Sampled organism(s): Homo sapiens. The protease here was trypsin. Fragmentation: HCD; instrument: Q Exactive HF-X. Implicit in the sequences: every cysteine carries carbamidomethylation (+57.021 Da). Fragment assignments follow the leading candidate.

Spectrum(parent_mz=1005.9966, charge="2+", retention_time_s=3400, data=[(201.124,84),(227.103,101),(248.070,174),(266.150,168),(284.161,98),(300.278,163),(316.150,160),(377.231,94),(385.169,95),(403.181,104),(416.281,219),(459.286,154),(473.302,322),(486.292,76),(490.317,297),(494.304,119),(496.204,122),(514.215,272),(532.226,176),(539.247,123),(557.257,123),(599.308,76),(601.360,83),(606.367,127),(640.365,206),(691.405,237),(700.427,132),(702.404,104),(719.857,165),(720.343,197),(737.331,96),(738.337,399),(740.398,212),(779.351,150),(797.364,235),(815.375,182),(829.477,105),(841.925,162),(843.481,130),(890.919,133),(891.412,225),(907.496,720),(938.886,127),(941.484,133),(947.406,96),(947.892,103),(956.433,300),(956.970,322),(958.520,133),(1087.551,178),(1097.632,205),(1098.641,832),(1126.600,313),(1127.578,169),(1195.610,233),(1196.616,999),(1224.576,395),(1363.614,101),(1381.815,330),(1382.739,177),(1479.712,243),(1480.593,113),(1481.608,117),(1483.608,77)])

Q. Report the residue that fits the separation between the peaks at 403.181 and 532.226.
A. The distance between the peaks is 129.045, which fits the residue mass of glutamate (E), 129.043.

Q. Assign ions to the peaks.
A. y3+ 377.23, y6+ 738.34, y8+ 941.48, y11+ 1196.62, y14++ 740.40, b2+ 201.12, b3+ 316.15, b4+ 403.18, b5+ 532.23, b8+ 815.38, y6-H3PO4+ 640.37, y11-H3PO4+ 1098.64, y14-H3PO4++ 691.41, b4-H2O+ 385.17, b5-H2O+ 514.22, b8-H2O+ 797.36, int(PSV-H2O) 266.15, int(PSV) 284.16, int(PSAAK[+4.0251]) 459.29

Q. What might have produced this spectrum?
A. SLDSEPSVPSAAK[+4.0251]PPS[+79.9663]PEK[+4.0251], 99%

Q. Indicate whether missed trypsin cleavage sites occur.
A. There are none.